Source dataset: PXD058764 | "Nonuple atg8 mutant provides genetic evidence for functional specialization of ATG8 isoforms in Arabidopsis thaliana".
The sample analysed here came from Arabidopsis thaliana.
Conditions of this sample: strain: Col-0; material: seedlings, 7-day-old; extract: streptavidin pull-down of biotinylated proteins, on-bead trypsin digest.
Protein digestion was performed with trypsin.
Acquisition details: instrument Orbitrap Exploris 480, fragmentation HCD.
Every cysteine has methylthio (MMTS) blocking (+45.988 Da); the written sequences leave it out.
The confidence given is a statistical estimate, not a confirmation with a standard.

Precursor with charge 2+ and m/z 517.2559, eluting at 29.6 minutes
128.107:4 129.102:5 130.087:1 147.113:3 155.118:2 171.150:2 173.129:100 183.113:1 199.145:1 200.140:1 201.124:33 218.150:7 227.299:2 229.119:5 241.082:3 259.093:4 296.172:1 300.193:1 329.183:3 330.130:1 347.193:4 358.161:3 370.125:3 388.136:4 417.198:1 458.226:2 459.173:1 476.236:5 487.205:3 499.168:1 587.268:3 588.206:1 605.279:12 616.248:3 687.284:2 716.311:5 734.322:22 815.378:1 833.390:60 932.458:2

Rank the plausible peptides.
TVVEEEEAK
Probability: 99%

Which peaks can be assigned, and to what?
| m/z | ion |
|---|---|
| 129.102 | y1-H2O |
| 130.087 | y1-NH3 |
| 147.113 | y1 |
| 171.150 | VV-CO internal |
| 173.129 | a2 |
| 183.113 | b2-H2O |
| 199.145 | VV internal |
| 200.140 | y2-H2O |
| 201.124 | b2 |
| 218.150 | y2 |
| 229.119 | VE internal |
| 241.082 | EE-H2O internal |
| 259.093 | EE internal |
| 300.193 | b3 |
| 329.183 | y3-H2O |
| 330.130 | EEA internal |
| 347.193 | y3 |
| 358.161 | VEE internal |
| 370.125 | EEE-H2O internal |
| 388.136 | EEE internal |
| 417.198 | y7++ |
| 458.226 | y4-H2O |
| 459.173 | EEEA internal |
| 476.236 | y4 |
| 487.205 | VEEE internal |
| 587.268 | y5-H2O |
| 605.279 | y5 |
| 716.311 | y6-H2O |
| 734.322 | y6 |
| 815.378 | y7-H2O |
| 833.390 | y7 |
| 932.458 | y8 |

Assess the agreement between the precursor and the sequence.
The m/z calculates to 517.2560, so the error is -0.3 ppm.

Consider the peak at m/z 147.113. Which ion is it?
m/z 147.113: y1, the last residue (K), charge 1+.